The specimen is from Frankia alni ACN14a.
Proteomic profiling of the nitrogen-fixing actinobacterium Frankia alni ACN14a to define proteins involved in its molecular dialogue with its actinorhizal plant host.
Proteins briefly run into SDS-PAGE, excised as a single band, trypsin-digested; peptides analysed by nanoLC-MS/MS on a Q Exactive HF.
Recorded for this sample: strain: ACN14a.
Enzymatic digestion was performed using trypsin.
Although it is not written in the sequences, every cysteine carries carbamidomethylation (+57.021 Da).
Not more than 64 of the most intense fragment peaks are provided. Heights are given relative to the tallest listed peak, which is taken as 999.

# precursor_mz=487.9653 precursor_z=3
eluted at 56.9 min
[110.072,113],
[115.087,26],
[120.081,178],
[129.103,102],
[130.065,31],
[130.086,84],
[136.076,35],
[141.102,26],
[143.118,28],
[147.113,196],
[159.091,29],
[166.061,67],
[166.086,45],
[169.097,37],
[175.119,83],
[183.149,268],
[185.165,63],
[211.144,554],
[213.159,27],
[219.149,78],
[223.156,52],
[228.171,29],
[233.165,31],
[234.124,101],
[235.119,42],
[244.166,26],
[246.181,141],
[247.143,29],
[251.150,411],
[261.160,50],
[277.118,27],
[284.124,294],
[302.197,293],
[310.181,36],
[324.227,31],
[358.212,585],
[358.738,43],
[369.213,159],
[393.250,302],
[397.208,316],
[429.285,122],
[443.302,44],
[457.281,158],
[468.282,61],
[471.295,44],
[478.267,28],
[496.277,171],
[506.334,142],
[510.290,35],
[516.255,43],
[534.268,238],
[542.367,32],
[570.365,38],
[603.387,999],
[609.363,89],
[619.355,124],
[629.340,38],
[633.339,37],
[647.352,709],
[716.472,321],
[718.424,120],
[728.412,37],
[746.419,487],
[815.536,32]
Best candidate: LHPADLVLPLFVK
Reliability: 99%
Error: -1.0 ppm; Backbone bonds with an ion: 9 of 12; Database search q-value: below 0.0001; Residues whose order the peaks leave open: L1-H2, P3-D5
Peak annotations: 147.113 = y1 | 246.181 = y2 | 393.250 = y3 | 506.334 = y4 | 603.387 = y5 | 302.197 = y5++ | 716.472 = y6 | 358.738 = y6++ | 815.536 = y7 | 251.150 = b2 | 534.268 = b5 | 647.352 = b6 | 746.419 = b7 | 129.103 = y1-H2O | 130.086 = y1-NH3 | 228.171 = y2-H2O | 516.255 = b5-H2O | 629.340 = b6-H2O | 728.412 = b7-H2O | 223.156 = a2 | 619.355 = a6 | 718.424 = a7 | 141.102 = PA-CO internal | 169.097 = PA internal | 183.149 = LP-CO internal | 185.165 = LV-CO internal | 211.144 = LP internal | 213.159 = LV internal | 219.149 = FV-CO internal | 233.165 = LF-CO internal | 235.119 = HP internal | 247.143 = FV internal | 261.160 = LF internal | 284.124 = PAD internal | 324.227 = LPL internal | 358.212 = PLF internal | 397.208 = PADL internal | 457.281 = PLFV internal | 471.295 = LPLF internal | 496.277 = PADLV internal | 609.363 = PADLVL internal | 110.072 = imm. H | 120.081 = imm. F